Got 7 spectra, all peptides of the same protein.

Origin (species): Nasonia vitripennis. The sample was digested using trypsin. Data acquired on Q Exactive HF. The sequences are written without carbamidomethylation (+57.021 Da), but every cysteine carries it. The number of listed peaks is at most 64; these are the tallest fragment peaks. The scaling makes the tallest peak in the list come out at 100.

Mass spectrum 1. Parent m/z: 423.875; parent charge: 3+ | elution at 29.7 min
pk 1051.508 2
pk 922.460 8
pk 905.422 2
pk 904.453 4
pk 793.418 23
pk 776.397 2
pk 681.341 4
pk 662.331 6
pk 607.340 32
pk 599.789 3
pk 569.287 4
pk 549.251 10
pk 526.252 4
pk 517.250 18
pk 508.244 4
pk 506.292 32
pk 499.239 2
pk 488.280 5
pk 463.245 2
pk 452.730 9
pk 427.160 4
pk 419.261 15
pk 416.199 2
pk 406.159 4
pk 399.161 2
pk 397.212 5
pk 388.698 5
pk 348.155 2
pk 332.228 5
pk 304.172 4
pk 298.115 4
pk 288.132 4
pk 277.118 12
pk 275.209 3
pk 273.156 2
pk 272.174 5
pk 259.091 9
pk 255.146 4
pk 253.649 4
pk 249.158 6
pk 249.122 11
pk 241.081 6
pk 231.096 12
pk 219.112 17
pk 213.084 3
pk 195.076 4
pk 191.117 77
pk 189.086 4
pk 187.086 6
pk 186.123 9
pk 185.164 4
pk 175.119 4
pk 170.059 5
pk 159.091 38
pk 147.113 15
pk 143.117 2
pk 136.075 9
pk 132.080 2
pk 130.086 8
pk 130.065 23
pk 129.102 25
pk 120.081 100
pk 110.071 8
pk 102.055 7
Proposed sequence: AFEEWTSSGKK [almost certain, 99%]
Identified fragments: 102.055: imm(E) | 120.081: imm(F) | 129.102: y_1-H2O+ | 130.086: y_1-NH3+ | 147.113: y_1+ | 159.091: imm(W) | 186.123: int. GK | 189.086: int. TS | 191.117: a_2+ | 219.112: b_2+ | 231.096: int. EE-CO | 241.081: int. EE-H2O | 249.122: int. FE-CO | 253.649: y_5++ | 255.146: int. SGK-H2O | 259.091: int. EE | 273.156: int. SGK | 275.209: y_2+ | 277.118: int. FE | 288.132: int. WT | 304.172: y_6++ | 332.228: y_3+ | 348.155: b_3+ | 388.698: y_7-NH3++ | 397.212: y_7++ | 406.159: int. FEE | 419.261: y_4+ | 452.730: y_8-H2O++ | 488.280: y_5-H2O+ | 506.292: y_5+ | 517.250: y_9-H2O++ | 526.252: y_9++ | 599.789: y_10++ | 607.340: y_6+ | 776.397: y_7-NH3+ | 793.418: y_7+ | 904.453: y_8-H2O+ | 922.460: y_8+ | 1051.508: y_9+

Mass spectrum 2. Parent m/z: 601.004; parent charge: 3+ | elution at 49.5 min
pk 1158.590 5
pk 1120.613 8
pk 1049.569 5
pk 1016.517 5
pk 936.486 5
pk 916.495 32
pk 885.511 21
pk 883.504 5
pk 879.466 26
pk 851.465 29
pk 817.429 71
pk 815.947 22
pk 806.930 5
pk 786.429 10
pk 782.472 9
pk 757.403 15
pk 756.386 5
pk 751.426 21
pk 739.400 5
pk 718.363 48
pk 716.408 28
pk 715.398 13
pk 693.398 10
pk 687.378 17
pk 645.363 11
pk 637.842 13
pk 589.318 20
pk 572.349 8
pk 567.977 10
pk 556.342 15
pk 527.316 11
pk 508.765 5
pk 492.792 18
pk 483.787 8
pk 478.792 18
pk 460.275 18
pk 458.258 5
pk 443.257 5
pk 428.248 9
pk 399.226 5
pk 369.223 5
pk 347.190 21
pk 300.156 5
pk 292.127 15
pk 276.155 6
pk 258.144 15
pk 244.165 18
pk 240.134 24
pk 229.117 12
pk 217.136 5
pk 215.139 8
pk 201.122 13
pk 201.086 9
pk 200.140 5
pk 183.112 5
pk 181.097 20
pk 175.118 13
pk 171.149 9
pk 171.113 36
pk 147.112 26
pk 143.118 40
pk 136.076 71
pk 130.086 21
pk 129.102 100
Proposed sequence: VAEKVTEKVVEEIAEK [almost certain, 99%]
Identified fragments: 129.102: y_1-H2O+ | 130.086: y_1-NH3+ | 143.118: a_2+ | 147.112: y_1+ | 171.113: b_2+ | 183.112: int. VT-H2O | 201.086: int. AE | 201.122: int. VT | 229.117: int. VE | 258.144: y_2-H2O+ | 276.155: y_2+ | 300.156: b_3+ | 347.190: y_3+ | 428.248: b_4+ | 443.257: b_8++ | 458.258: int. EKVT | 460.275: y_4+ | 483.787: b_9-H2O++ | 492.792: b_9++ | 527.316: b_5+ | 567.977: y_15+++ | 589.318: y_5+ | 637.842: y_11++ | 687.378: y_12++ | 718.363: y_6+ | 739.400: b_7-H2O+ | 751.426: y_13++ | 757.403: b_7+ | 815.947: y_14++ | 817.429: y_7+ | 851.465: y_15++ | 885.511: b_8+ | 916.495: y_8+
Probably mixed in: KADVILAAHYASQAALR (3+, m/z 600.00): 175.118: y_1+ | 200.140: b_2+ | 645.363: y_6+ | 716.408: y_7+ | 782.472: b_8+ | 879.466: y_8+

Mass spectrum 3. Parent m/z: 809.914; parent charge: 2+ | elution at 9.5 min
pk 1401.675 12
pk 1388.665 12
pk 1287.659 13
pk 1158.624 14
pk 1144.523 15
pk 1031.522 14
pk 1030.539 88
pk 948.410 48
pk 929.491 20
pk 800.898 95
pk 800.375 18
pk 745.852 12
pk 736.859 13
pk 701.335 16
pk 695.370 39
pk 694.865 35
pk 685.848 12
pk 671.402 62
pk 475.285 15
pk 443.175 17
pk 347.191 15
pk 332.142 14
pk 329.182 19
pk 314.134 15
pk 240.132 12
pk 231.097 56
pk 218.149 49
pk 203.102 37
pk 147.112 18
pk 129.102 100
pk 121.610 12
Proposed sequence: TETEKTEEPVKEAK [almost certain, 99%]
Identified fragments: 129.102: y_1-H2O+ | 147.112: y_1+ | 203.102: a_2+ | 218.149: y_2+ | 231.097: b_2+ | 314.134: b_3-H2O+ | 329.182: y_3-H2O+ | 332.142: b_3+ | 347.191: y_3+ | 443.175: b_4-H2O+ | 475.285: y_4+ | 671.402: y_6+ | 685.848: y_12-H2O++ | 694.865: y_12++ | 695.370: y_12++ iso1 | 701.335: b_12++ | 736.859: b_13++ | 800.898: p-H2O++ | 929.491: y_8+ | 948.410: b_8+ | 1030.539: y_9+ | 1144.523: b_10+ | 1158.624: y_10+ | 1287.659: y_11+ | 1401.675: b_12+

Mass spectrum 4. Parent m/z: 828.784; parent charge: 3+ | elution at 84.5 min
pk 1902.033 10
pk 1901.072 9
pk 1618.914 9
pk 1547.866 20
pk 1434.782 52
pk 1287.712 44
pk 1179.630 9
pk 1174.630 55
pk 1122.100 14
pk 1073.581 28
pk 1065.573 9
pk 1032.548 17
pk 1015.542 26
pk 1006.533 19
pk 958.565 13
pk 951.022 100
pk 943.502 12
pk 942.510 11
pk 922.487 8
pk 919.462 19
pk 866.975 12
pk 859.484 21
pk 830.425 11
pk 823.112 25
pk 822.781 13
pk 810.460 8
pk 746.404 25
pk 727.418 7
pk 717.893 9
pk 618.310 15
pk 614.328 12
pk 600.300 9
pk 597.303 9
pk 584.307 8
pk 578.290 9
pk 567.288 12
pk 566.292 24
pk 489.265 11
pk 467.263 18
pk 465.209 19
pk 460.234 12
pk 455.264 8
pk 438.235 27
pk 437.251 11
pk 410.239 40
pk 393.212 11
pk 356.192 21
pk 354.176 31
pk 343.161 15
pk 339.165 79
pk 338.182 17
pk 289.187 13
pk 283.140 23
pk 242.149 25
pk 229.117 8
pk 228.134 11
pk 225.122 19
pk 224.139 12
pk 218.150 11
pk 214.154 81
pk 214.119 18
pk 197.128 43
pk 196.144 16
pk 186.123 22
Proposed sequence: QINVEPANALFLTDVIKEAEAAK [almost certain, 99%]
Identified fragments: 186.123: int. NV-CO | 214.119: int. NV | 214.154: a_2+ | 218.150: y_2+ | 224.139: b_2-H2O+ | 225.122: b_2-NH3+ | 228.134: int. IN | 229.117: int. VE | 242.149: b_2+ | 283.140: int. PAN | 289.187: y_3+ | 338.182: b_3-H2O+ | 339.165: b_3-NH3+ | 343.161: int. NVE | 354.176: int. PANA | 356.192: b_3+ | 437.251: b_4-H2O+ | 438.235: b_4-NH3+ | 455.264: b_4+ | 467.263: int. PANAL | 489.265: y_5+ | 566.292: b_5-H2O+ | 584.307: b_5+ | 600.300: y_6-H2O+ | 614.328: int. PANALF | 618.310: y_6+ | 717.893: y_13++ | 746.404: y_7+ | 822.781: p-H2O+++ | 823.112: p-NH3+++ | 859.484: y_8+ | 866.975: y_16++ | 919.462: b_9-H2O+ | 942.510: y_18-NH3++ | 951.022: y_18++ | 958.565: y_9+ | 1006.533: y_19-H2O++ | 1015.542: y_19++ | 1032.548: b_10-H2O+ | 1073.581: y_10+ | 1122.100: y_21++ | 1174.630: y_11+ | 1287.712: y_12+ | 1434.782: y_13+ | 1547.866: y_14+ | 1618.914: y_15+

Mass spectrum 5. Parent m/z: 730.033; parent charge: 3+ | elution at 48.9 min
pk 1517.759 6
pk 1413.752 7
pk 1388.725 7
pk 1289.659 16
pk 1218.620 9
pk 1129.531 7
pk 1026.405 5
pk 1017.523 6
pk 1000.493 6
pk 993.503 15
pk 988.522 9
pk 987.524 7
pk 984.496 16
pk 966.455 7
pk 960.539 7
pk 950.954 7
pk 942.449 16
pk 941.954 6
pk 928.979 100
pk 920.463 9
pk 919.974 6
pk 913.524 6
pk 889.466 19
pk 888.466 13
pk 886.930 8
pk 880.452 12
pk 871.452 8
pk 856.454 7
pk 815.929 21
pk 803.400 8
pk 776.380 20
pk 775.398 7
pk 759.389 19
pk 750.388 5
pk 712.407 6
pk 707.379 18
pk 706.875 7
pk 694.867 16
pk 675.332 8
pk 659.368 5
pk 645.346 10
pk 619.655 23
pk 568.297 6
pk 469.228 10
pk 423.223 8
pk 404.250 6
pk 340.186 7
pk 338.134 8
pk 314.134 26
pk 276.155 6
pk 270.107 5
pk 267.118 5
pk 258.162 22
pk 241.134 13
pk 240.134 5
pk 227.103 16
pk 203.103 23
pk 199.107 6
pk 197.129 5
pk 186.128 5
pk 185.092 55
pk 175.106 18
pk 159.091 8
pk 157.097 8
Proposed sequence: TTEPEIEVAEEAKEVEKEK [almost certain, 99%]
Identified fragments: 175.106: a_2+ | 185.092: b_2-H2O+ | 199.107: int. EP-CO | 203.103: b_2+ | 227.103: int. EP | 276.155: y_2+ | 314.134: b_3-H2O+ | 340.186: int. PEI | 404.250: y_3+ | 469.228: int. EPEI | 568.297: int. PEIEV | 619.655: y_16+++ | 694.867: y_12++ | 750.388: y_13-H2O++ | 759.389: y_13++ | 815.929: y_14++ | 871.452: y_15-H2O++ | 880.452: y_15++ | 919.974: y_16-H2O++ | 920.463: y_16-NH3++ | 928.979: y_16++ | 960.539: y_8+ | 984.496: y_17-H2O++ | 993.503: y_17++ | 1218.620: y_10+ | 1289.659: y_11+ | 1388.725: y_12+ | 1517.759: y_13+

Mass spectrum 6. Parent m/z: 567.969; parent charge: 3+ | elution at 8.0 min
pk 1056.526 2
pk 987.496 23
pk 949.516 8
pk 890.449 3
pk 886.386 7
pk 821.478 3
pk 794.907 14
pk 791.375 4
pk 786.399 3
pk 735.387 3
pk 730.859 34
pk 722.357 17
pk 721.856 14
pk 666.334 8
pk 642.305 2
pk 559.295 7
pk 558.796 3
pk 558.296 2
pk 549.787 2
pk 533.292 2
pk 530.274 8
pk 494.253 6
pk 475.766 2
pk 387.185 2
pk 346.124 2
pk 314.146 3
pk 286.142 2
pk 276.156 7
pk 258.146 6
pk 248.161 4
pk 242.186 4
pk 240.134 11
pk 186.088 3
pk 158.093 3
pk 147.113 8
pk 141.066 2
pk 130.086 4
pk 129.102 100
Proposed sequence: IKESEKPVEEKEEK [almost certain, 99%]
Identified fragments: 129.102: y_1-H2O+ | 130.086: y_1-NH3+ | 147.113: y_1+ | 242.186: b_2+ | 258.146: y_2-H2O+ | 276.156: y_2+ | 346.124: int. ESE | 387.185: y_3-H2O+ | 494.253: y_8++ | 530.274: y_13+++ | 533.292: y_4+ | 549.787: y_9-NH3++ | 558.296: y_9++ | 666.334: y_11++ | 721.856: y_12-H2O++ | 722.357: y_12-H2O++ iso1 | 730.859: y_12++ | 786.399: y_13-NH3++ | 791.375: y_6+ | 794.907: y_13++ | 890.449: y_7+ | 987.496: y_8+

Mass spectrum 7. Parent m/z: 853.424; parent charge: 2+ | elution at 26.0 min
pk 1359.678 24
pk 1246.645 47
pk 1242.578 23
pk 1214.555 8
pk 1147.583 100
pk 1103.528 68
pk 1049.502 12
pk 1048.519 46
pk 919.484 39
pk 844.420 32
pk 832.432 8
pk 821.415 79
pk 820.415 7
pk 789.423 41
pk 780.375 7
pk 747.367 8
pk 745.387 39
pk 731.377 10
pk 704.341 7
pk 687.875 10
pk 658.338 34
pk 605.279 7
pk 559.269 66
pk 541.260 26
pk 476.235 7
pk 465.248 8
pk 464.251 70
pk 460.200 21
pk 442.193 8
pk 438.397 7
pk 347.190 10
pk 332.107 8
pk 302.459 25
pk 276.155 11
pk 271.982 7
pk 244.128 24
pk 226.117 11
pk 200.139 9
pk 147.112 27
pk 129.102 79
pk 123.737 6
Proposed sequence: TDDKVVESKVEEAEK [almost certain, 99%]
Identified fragments: 129.102: y_1-H2O+ | 147.112: y_1+ | 244.128: int. DK | 276.155: y_2+ | 332.107: b_3+ | 347.190: y_3+ | 442.193: b_4-H2O+ | 460.200: b_4+ | 476.235: y_4+ | 541.260: b_5-H2O+ | 559.269: b_5+ | 605.279: y_5+ | 658.338: b_6+ | 687.875: y_12++ | 704.341: y_6+ | 745.387: y_13++ | 780.375: b_14++ | 832.432: y_7+ | 844.420: p-H2O++ | 919.484: y_8+ | 1048.519: y_9+ | 1147.583: y_10+ | 1246.645: y_11+ | 1359.678: b_12+

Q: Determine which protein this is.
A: Enolase-phosphatase E1 (A0A7M7Q3N3).

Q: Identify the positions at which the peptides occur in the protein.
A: AFEEWTSSGKK (138-148), QINVEPANALFLTDVIKEAEAAK (199-221), TDDKVVESKVEEAEK (312-326), IKESEKPVEEKEEK (327-340), TETEKTEEPVKEAK (362-375), VAEKVTEKVVEEIAEK (453-468), TTEPEIEVAEEAKEVEKEK (536-554).

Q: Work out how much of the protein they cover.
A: Residues covered: 112; residues in the protein: 639; coverage: 18%.